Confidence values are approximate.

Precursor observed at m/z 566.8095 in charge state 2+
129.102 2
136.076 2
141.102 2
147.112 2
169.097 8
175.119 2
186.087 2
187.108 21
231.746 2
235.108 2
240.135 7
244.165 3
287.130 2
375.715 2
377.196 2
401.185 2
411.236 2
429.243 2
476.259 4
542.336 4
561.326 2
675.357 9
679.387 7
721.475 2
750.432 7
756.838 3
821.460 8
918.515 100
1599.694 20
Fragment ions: 147.112 = y1 +K | 244.165 = y2 +P | 429.243 = y4 +AN | 542.336 = y5 +I | 679.387 = y6 +H | 750.432 = y7 +A | 375.715 = y7++ | 821.460 = y8 +A | 411.236 = y8++ | 918.515 = y9 +P | 129.102 = y1-H2O | 187.108 = a2 | 141.102 = int PA-CO | 169.097 = int PA | 186.087 = int AN | 240.135 = int PAA
Top hit: DVPAAHIANPK
Posterior probability: 99%
Other possibilities: none
Chemical formula: C50H81N15O15
Calculated mass: 1131.6037 Da
Precursor error: +0.7 ppm
Explained intensity: 77%
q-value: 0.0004
Protein's organism: Trichoplusia ni
Precursor neutral mass: 1131.604 Da
Residues whose order the peaks leave open: D1-V2, A8-N9

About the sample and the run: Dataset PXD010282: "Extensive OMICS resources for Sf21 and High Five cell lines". Species listed for the study: Spodoptera frugiperda and Trichoplusia ni. Conditions of this sample: strain: High Five; material: cells; extract: tryptic peptides, high pH reversed-phase prefractionated; method: MaxQuant Andromeda peak list, HCD FTMS. Digestion protease: trypsin. The software merged each recognised isotope cluster into one peak at charge 1.